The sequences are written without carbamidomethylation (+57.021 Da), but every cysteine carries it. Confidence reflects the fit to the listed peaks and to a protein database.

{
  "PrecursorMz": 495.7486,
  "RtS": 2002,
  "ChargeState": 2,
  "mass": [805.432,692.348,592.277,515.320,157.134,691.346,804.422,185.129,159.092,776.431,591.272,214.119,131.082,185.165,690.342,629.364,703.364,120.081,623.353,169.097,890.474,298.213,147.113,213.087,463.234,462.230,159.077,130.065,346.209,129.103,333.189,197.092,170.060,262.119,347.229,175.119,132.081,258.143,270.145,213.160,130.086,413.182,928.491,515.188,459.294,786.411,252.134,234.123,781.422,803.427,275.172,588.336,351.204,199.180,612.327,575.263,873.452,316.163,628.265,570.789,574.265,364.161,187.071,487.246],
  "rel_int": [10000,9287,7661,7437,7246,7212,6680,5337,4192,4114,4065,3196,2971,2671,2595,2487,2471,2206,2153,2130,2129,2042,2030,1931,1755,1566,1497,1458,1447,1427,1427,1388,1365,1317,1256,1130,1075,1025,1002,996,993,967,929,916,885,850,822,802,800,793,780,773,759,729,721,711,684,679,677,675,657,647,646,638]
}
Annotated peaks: y1 +K 147.113 | y2 +Q 275.172 | y3 +A 346.209 | y4 +L 459.294 | y5 +E 588.336 | y6 +D 703.364 | y1-H2O 129.103 | y1-NH3 130.086 | y2-NH3 258.143 | Imm-W 159.092
Best candidate: WTDELAQK - 0.99
PTMs: none
Theoretical neutral mass: 989.4818 Da
Mass error: +0.8 ppm
Explained intensity: 11%
Cleavages seen: 6 of 7
Neutral mass: 989.483 Da
Residues whose order the peaks leave open: W1-T2
Probably co-isolated: ALLVEETGR [z=2] - y1 175.119 | b2 185.129 | b3 298.213 | y3 333.189 | y4 462.230 | y5 591.272 | y6 690.342 | y7 803.427

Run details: Organism: Moorella thermoacetica ATCC 39073. Sample details: strain: ATCC 39073. Proteolytic enzyme: trypsin. Data were collected with HCD fragmentation on Orbitrap Fusion Lumos.